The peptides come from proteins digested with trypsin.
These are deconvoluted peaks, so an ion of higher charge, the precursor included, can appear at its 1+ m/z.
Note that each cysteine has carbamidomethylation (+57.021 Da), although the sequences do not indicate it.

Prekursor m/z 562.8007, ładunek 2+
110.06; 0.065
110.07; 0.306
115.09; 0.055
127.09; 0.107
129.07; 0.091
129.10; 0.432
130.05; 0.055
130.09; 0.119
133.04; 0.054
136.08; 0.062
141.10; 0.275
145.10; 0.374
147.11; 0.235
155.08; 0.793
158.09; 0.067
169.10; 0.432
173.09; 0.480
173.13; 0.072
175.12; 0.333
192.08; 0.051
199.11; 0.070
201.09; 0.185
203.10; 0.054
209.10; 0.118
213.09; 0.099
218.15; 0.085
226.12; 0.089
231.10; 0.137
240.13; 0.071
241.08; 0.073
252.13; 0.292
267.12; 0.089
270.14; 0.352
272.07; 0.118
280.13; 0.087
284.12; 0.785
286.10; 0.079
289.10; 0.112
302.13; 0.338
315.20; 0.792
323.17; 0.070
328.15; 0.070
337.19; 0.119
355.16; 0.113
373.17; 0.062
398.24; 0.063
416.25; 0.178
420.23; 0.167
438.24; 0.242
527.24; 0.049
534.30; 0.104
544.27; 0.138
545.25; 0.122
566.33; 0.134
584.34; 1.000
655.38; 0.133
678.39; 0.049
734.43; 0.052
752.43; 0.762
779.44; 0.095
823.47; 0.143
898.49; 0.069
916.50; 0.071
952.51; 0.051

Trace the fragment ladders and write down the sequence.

The precursor's neutral mass is 1123.587 Da, given m/z 562.8007 and charge 2+.

The y ions, taken from the C-terminus, build up from water plus a proton (19.018):
y1 147.11: +128.09 = K
y2 218.15: +71.04 = A
y3 315.20: +97.05 = P
y4 416.25: +101.05 = T
y6 584.34: +168.09 = a gap consistent with A + P
y7 655.38: +71.04 = A
y8 752.43: +97.05 = P
y9 823.47: +71.04 = A
y10 952.51: +129.04 = E
The last y ion falls 172.08 short of MH+, which corresponds to a gap consistent with A + T

The b ions, taken from the N-terminus, build up from a proton (1.007):
b2 173.09: +172.08 = a gap consistent with A + T
b3 302.13: +129.04 = E
b4 373.17: +71.04 = A

Partial sequence: [172.08]EAPA[168.09]TPAK.

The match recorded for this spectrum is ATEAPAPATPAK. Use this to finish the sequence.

The gap of 172.08 is AT, calculated 172.085.
The gap of 168.09 is PA, calculated 168.090.
Peptide mass: 1123.587 Da (calculated).

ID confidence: high, 99%
Annotated peaks: y6 584.34, b2-18 155.08, y3 315.20, b3-18 284.12, y8 752.43, b2 173.09, y1-18 129.10, int(AP) 169.10, a2 145.10, int(PAT) 270.14, b3 302.13, int(PAT-18) 252.13, int(AP-28) 141.10, int(PAPAT) 438.24, y1 147.11, int(EA) 201.09, y4 416.25, y9 823.47, int(TE) 231.10, y6-18 566.33, y7 655.38, y1-17 130.09, int(APAP) 337.19, b4-18 355.16, int(TE-18) 213.09, y2 218.15, int(APA) 240.13, int(TP) 199.11, y4-18 398.24, b4 373.17, int(TE-28) 203.10, y10 952.51